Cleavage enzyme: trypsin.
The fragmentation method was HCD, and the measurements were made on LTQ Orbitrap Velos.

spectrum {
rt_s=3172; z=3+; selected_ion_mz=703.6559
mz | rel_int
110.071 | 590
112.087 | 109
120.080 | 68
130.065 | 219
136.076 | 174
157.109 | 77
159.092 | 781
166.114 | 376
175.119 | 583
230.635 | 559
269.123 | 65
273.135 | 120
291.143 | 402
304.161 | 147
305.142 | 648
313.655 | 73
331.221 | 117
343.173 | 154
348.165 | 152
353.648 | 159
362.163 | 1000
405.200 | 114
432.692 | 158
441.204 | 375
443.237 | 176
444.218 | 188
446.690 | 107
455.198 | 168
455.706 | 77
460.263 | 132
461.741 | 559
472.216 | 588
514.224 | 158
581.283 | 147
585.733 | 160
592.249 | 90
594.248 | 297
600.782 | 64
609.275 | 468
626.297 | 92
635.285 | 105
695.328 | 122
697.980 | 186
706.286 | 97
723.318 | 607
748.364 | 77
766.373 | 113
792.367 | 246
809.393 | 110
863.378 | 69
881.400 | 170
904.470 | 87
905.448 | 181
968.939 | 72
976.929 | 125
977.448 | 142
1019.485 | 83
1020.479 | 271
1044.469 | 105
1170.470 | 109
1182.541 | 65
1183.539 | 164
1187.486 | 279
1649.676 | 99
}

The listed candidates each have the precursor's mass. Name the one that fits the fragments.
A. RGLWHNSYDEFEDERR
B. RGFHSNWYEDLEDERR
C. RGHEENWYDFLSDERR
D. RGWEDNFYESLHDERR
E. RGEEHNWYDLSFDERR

Answer: E

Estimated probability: 0.99
Annotation: 175.119 y1, 331.221 y2, 166.114 y2++, 460.263 y3, 230.635 y3++, 809.393 y6, 405.200 y6++, 461.741 y7++, 600.782 y9++, 976.929 y15++, 343.173 b3, 472.216 b4, 609.275 b5, 305.142 b5++, 723.318 b6, 362.163 b6++, 455.198 b7++, 1187.486 b9, 594.248 b9++, 157.109 y1-H2O, 443.237 y3-NH3, 792.367 y6-NH3, 904.470 y7-H2O, 905.448 y7-NH3, 1019.485 y8-H2O, 1020.479 y8-NH3, 1183.539 y9-NH3, 592.249 b5-NH3, 706.286 b6-NH3, 353.648 b6-NH3++, 446.690 b7-NH3++, 1170.470 b9-NH3, 585.733 b9-NH3++, 444.218 a4, 581.283 a5, 697.980 precursor-NH3+++, 110.071 imm(H), 112.087 imm(R-NH3), 120.080 imm(F), 136.076 imm(Y), 159.092 imm(W)